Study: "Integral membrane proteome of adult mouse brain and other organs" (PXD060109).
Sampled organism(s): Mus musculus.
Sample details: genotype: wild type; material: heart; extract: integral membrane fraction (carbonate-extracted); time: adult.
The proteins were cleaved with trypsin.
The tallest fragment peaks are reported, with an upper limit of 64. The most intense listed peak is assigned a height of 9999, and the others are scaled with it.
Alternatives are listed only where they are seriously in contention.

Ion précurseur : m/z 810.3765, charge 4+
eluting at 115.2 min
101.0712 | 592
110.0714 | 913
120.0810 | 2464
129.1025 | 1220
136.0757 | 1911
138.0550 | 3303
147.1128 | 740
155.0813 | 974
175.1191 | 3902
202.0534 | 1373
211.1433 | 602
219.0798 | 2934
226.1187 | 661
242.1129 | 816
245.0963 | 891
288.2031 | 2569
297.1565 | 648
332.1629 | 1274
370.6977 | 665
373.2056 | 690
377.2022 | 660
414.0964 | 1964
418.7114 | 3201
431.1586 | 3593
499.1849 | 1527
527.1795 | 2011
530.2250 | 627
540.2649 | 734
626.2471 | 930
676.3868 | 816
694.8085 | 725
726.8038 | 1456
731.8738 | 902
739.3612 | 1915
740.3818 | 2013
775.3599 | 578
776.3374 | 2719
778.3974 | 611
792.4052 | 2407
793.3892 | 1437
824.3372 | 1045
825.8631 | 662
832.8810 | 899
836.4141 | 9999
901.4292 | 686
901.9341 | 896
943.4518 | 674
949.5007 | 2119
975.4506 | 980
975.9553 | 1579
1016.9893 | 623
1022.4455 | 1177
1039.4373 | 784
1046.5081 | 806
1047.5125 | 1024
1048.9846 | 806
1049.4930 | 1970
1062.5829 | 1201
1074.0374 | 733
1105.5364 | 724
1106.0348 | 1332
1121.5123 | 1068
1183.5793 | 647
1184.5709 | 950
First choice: DC[+47.9847]FIVYQGHHGDVGAPM[+15.9949]ADVILPGAAYTEK
P(correct): 35%
Neutral mass: 3237.477 Da
Fragment ions: imm Q at 101.0712, imm H at 110.0714, imm F at 120.0810, y1-H2O at 129.1025, imm Y at 136.0757, y1 at 147.1128, internal GAP at 226.1187, internal PGAA at 297.1565, y3 at 377.2022, b3 at 414.0964, y8(2+) at 418.7114, internal PM[+15.9949]AD at 431.1586, a4 at 499.1849, b4 at 527.1795, internal PM[+15.9949]ADV at 530.2250, y4 at 540.2649, b5 at 626.2471, y7 at 739.3612, y8 at 836.4141, y9 at 949.5007, y10 at 1062.5829